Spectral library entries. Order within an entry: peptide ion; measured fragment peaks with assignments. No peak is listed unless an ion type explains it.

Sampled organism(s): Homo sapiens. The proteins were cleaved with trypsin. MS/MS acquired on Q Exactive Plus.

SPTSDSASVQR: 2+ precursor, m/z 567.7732
157.097 16 a2
175.119 9 y1
185.092 17 b2
489.279 18 y4
558.765 12 p-18^2+
560.313 12 y5
647.348 67 y6
762.373 18 y7
849.409 100 y8
950.454 79 y9
Certainty: 99%

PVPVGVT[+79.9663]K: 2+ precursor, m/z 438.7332
130.086 31 y1-17
147.112 74 y1
197.128 44 b2
294.180 31 b3
296.197 49 internal VPV
389.745 100 p-98^2+
393.248 91 b4
Certainty: 98%